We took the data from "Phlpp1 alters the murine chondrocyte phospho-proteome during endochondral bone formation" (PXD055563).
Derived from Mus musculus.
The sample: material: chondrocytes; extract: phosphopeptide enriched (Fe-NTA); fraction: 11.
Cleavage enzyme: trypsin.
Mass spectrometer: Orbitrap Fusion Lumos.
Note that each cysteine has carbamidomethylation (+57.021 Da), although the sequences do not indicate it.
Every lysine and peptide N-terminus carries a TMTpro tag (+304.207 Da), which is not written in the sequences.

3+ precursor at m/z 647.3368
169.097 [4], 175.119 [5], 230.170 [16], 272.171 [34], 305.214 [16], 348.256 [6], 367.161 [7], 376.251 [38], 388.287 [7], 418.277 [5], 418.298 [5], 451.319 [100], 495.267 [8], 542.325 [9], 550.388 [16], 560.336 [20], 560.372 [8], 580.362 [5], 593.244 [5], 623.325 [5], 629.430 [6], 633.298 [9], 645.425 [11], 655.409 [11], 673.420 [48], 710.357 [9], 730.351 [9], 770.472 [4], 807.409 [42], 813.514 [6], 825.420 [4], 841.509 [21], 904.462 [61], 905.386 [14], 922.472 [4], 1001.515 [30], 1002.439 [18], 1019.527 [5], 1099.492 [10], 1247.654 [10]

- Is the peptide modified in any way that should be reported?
  Yes, specifically phosphorylation on S15.

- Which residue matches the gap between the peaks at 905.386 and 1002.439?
  The spacing of 97.053 matches proline (P), whose residue mass is 97.053.

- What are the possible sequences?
  APSLPAPPPSGAPGS(+79.97)PR - 0.99

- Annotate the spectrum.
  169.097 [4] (internal PA), 175.119 [5] (y1), 230.170 [16] (unassigned), 272.171 [34] (y2), 305.214 [16] (tag ion), 348.256 [6] (a1), 367.161 [7] (unassigned), 376.251 [38] (b1), 388.287 [7] (unassigned), 418.277 [5] (unassigned), 418.298 [5] (unassigned), 451.319 [100] (unassigned), 495.267 [8] (y5-H3PO4), 542.325 [9] (b3-H2O), 550.388 [16] (unassigned), 560.336 [20] (b3), 560.372 [8] (unassigned), 580.362 [5] (unassigned), 593.244 [5] (y5), 623.325 [5] (y7-H3PO4), 629.430 [6] (unassigned), 633.298 [9] (unassigned), 645.425 [11] (a4), 655.409 [11] (b4-H2O), 673.420 [48] (b4), 710.357 [9] (y8-H3PO4), 730.351 [9] (unassigned), 770.472 [4] (b5), 807.409 [42] (y9-H3PO4), 813.514 [6] (a6), 825.420 [4] (unassigned), 841.509 [21] (b6), 904.462 [61] (y10-H3PO4), 905.386 [14] (y9), 922.472 [4] (unassigned), 1001.515 [30] (y11-H3PO4), 1002.439 [18] (y10), 1019.527 [5] (unassigned), 1099.492 [10] (y11), 1247.654 [10] (unassigned)

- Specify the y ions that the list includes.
  y1, y2, y5, y9, y10 and y11.

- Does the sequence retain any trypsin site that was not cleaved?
  Missed sites: 0.

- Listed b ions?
  b1, b3, b4, b5 and b6.

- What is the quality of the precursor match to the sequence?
  Computed m/z 647.3369, giving -0.2 ppm error.